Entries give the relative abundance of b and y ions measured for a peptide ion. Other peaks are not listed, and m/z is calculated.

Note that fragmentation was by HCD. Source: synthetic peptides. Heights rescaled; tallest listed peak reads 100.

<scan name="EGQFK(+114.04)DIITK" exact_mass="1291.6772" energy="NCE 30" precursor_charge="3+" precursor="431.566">
<mz_values>147.113 181.126 187.071 237.668 248.160 315.130 361.245 416.250 462.198 474.329 489.785 589.356 819.363 831.493 978.562</mz_values>
<intensity_values>49 3 2 3 100 8 83 15 4 26 17 80 3 5 2</intensity_values>
<label>"y1" "y3(2+)" "b2" "y4(2+)" "y2" "b3" "y3" "y6(2+)" "b4" "y4" "y7(2+)" "y5" "b6" "y6" "y7"</label>
</scan>

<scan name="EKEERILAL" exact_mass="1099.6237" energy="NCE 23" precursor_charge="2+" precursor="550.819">
<mz_values>132.102 203.139 258.145 316.223 387.187 449.753 485.272 486.298 516.230 585.408 714.451 785.415 843.493 898.499 969.536</mz_values>
<intensity_values>15 51 5 8 8 38 76 34 5 11 26 8 100 27 13</intensity_values>
<label>"y1" "y2" "b2" "y3" "b3" "b7(2+)" "b8(2+)" "y8(2+)" "b4" "y5" "y6" "b6" "y7" "b7" "b8"</label>
</scan>

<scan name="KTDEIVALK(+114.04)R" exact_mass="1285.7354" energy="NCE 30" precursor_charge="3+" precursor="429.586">
<mz_values>175.119 230.150 265.674 301.193 345.177 350.727 417.257 474.219 530.341 587.304 601.378 686.372 700.446 757.409</mz_values>
<intensity_values>10 2 4 5 5 2 21 25 39 55 100 15 21 6</intensity_values>
<label>"y1" "b2" "y3(2+)" "y4(2+)" "b3" "y5(2+)" "y2" "b4" "y3" "b5" "y4" "b6" "y5" "b7"</label>
</scan>